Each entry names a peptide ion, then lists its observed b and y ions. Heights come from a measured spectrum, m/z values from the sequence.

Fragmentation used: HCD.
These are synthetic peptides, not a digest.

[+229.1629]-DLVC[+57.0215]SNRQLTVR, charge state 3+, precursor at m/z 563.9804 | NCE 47
<peaks>
175.119 <999> [y1]
274.187 <120> [y2]
345.197 <819> [b1]
375.235 <200> [y3]
386.743 <20> [y6^2+]
443.764 <20> [y7^2+]
458.281 <919> [b2]
487.281 <30> [y8^2+]
488.319 <160> [y4]
537.782 <200> [b7^2+]
557.350 <500> [b3]
567.296 <20> [y9^2+]
601.811 <130> [b8^2+]
616.378 <150> [y5]
616.830 <20> [y10^2+]
658.353 <40> [b9^2+]
673.372 <110> [y11^2+]
708.877 <20> [b10^2+]
717.380 <90> [b4]
758.411 <10> [b11^2+]
804.412 <30> [b5]
918.455 <30> [b6]
1074.556 <20> [b7]
</peaks>

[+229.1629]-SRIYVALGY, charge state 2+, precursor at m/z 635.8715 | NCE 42
<peaks>
182.081 <999> [y1]
239.103 <538> [y2]
317.202 <64> [b1]
352.187 <26> [y3]
375.229 <679> [b4^2+]
424.763 <743> [b5^2+]
460.282 <922> [b6^2+]
473.303 <218> [b2]
516.824 <205> [b7^2+]
545.335 <128> [b8^2+]
586.387 <102> [b3]
749.451 <384> [b4]
848.519 <577> [b5]
919.556 <551> [b6]
954.541 <26> [y8]
1032.640 <51> [b7]
1089.662 <38> [b8]
</peaks>

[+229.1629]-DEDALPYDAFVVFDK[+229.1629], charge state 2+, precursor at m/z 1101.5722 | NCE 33
<peaks>
345.197 <150> [b1]
376.276 <839> [y1]
474.240 <110> [b2]
491.303 <150> [y2]
589.267 <709> [b3]
638.371 <300> [y3]
660.304 <639> [b4]
737.440 <220> [y4]
773.388 <999> [b5]
836.508 <90> [y5]
870.441 <30> [b6]
983.576 <60> [y6]
1033.504 <30> [b7]
1054.613 <180> [y7]
1148.531 <150> [b8]
1169.640 <40> [y8]
1219.568 <50> [b9]
1332.704 <20> [y9]
1366.636 <40> [b10]
1429.756 <260> [y10]
1465.705 <30> [b11]
1542.841 <20> [y11]
1564.773 <20> [b12]
1613.878 <40> [y12]
</peaks>

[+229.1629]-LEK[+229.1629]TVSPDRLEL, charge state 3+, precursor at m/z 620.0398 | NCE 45
<peaks>
132.102 <210> [y1]
261.145 <60> [y2]
343.254 <629> [b1]
415.224 <40> [y7^2+]
415.281 <300> [b3^2+]
465.805 <719> [b4^2+]
472.297 <529> [b2]
515.339 <669> [b5^2+]
530.330 <999> [y4]
558.855 <649> [b6^2+]
664.895 <559> [b8^2+]
742.409 <210> [y6]
758.433 <120> [y11^2+]
829.441 <200> [y7]
928.510 <130> [y8]
930.602 <50> [b4]
1029.557 <90> [y9]
</peaks>

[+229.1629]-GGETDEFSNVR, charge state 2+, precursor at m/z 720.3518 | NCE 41
<peaks>
175.119 <859> [y1]
274.187 <110> [y2]
287.192 <120> [b1]
344.213 <90> [b2]
388.230 <70> [y3]
473.256 <260> [b3]
475.262 <100> [y4]
574.303 <160> [b4]
622.331 <310> [y5]
689.330 <999> [b5]
751.373 <559> [y6]
818.373 <869> [b6]
866.400 <80> [y7]
965.441 <180> [b7]
967.448 <130> [y8]
1052.473 <120> [b8]
1096.491 <20> [y9]
1153.512 <60> [y10]
1166.516 <150> [b9]
</peaks>

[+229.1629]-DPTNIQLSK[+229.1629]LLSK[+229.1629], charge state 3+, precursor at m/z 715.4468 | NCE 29
<peaks>
345.197 <819> [b1]
376.276 <140> [y1]
442.250 <10> [b2]
463.308 <250> [y2]
523.871 <70> [y5^2+]
543.298 <40> [b3]
567.387 <120> [y6^2+]
576.392 <210> [y3]
623.929 <120> [y7^2+]
657.341 <190> [b4]
687.958 <130> [y8^2+]
689.476 <190> [y4]
728.432 <260> [b9^2+]
744.500 <80> [y9^2+]
770.425 <130> [b5]
784.974 <220> [b10^2+]
801.521 <80> [y10^2+]
841.516 <180> [b11^2+]
852.045 <50> [y11^2+]
885.032 <70> [b12^2+]
898.483 <120> [b6]
900.572 <999> [y12^2+]
1011.567 <60> [b7]
1046.734 <50> [y5]
1098.599 <30> [b8]
1133.766 <110> [y6]
1246.850 <70> [y7]
1374.908 <50> [y8]
</peaks>

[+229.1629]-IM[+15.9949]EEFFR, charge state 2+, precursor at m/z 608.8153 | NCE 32
<peaks>
175.119 <999> [y1]
322.187 <70> [y2]
343.254 <470> [b1]
469.256 <559> [y3]
490.290 <80> [b2]
598.298 <400> [y4]
619.332 <160> [b3]
727.341 <120> [y5]
748.375 <390> [b4]
874.376 <90> [y6]
895.443 <390> [b5]
1042.512 <140> [b6]
</peaks>

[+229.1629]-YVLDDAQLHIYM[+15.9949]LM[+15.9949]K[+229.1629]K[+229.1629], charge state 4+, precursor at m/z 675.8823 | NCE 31
<peaks>
376.276 <222> [y1]
492.302 <111> [b2]
518.636 <444> [y8^3+]
556.331 <111> [y9^3+]
570.848 <111> [y5^2+]
605.386 <111> [b3]
622.696 <444> [y11^3+]
642.843 <999> [b9^2+]
652.380 <999> [y6^2+]
661.039 <222> [y12^3+]
699.385 <555> [b10^2+]
708.922 <666> [y7^2+]
720.413 <333> [b4]
777.451 <555> [y8^2+]
780.917 <111> [b11^2+]
833.993 <111> [y9^2+]
835.440 <888> [b5]
906.477 <333> [b6]
1034.536 <666> [b7]
1147.620 <666> [b8]
</peaks>

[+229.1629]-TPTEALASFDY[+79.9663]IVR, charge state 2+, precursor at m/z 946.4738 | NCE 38
<peaks>
175.119 <420> [y1]
274.187 <80> [y2]
331.218 <999> [b1]
387.271 <50> [y3]
428.271 <10> [b2]
529.318 <60> [b3]
630.301 <420> [y4]
658.361 <220> [b4]
729.398 <190> [b5]
745.328 <60> [y5]
781.369 <20> [y13^2+]
842.482 <160> [b6]
892.396 <60> [y6]
913.519 <160> [b7]
979.428 <150> [y7]
1000.551 <70> [b8]
1050.466 <190> [y8]
1147.620 <20> [b9]
1163.550 <90> [y9]
1234.587 <130> [y10]
1262.647 <90> [b10]
1363.629 <30> [y11]
1505.676 <20> [b11]
1561.730 <260> [y13]
1618.760 <30> [b12]
1717.829 <30> [b13]
</peaks>

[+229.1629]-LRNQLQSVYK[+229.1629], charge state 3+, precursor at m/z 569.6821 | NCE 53
<peaks>
250.181 <310> [b2^2+]
307.203 <340> [b3^2+]
343.254 <629> [b1]
371.232 <360> [b4^2+]
376.276 <999> [y1]
427.774 <210> [b5^2+]
491.803 <300> [b6^2+]
499.355 <160> [b2]
535.319 <60> [b7^2+]
539.339 <549> [y2]
613.398 <729> [b3]
638.407 <140> [y3]
725.440 <340> [y4]
741.457 <170> [b4]
854.541 <150> [b5]
</peaks>

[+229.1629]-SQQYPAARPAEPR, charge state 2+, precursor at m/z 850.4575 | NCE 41
<peaks>
175.119 <400> [y1]
272.172 <999> [y2]
317.202 <190> [b1]
445.261 <210> [b2]
566.309 <80> [b8^2+]
569.304 <180> [y5]
573.319 <450> [b3]
714.875 <60> [b11^2+]
736.383 <350> [b4]
833.435 <50> [b5]
904.473 <150> [b6]
964.532 <60> [y9]
975.510 <60> [b7]
1131.611 <60> [b8]
1255.654 <40> [y11]
1299.701 <60> [b10]
1428.743 <140> [b11]
</peaks>